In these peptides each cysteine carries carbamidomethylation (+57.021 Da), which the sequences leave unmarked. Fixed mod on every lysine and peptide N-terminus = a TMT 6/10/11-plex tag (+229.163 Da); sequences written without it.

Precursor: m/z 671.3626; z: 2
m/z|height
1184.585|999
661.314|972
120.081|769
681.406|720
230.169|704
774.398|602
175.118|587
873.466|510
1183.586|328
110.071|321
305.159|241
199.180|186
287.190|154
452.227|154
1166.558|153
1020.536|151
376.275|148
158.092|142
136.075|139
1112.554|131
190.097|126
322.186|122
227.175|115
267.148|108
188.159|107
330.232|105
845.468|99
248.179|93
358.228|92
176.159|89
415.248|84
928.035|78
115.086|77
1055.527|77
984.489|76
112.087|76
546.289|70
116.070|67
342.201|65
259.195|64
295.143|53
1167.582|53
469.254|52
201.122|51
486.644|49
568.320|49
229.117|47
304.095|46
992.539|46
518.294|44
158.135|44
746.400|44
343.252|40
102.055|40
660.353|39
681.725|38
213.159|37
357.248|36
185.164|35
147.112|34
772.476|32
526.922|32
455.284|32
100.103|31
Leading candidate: GAGMDLVFFR, confident
PTMs: only the fixed ones; Formula: C59[13C]4H97N14[15N]O15S; Backbone bonds with an ion: 9 of 9; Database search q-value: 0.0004; From protein: AAA+ ATPase domain-containing protein (NEMVEDRAFT_v1g171736, A7SKZ5); Organism: Nematostella vectensis; Precursor neutral mass: 1340.711 Da
Fragment ions: [(112.087, "R-NH3 immonium"), (120.081, "F immonium"), (158.092, "y1-NH3"), (175.118, "y1"), (185.164, "int LV-CO"), (201.122, "int DL-CO"), (213.159, "int LV"), (229.117, "int DL"), (230.169, "tag ion"), (259.195, "a1"), (267.148, "int FF-CO"), (287.190, "b1"), (295.143, "int FF"), (304.095, "int GMD"), (305.159, "y2-NH3"), (322.186, "y2"), (330.232, "a2"), (358.228, "b2"), (415.248, "b3"), (452.227, "y3-NH3"), (469.254, "y3"), (518.294, "a4"), (546.289, "b4"), (568.320, "y4"), (661.314, "b5"), (681.406, "y5"), (746.400, "a6"), (774.398, "b6"), (845.468, "a7"), (873.466, "b7"), (984.489, "y8"), (992.539, "a8"), (1020.536, "b8"), (1055.527, "y9")]

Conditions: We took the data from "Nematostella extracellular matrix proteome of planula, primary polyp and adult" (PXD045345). In terms of species, the sample is from Nematostella vectensis. Proteins were digested with trypsin. The instrument used was Q Exactive.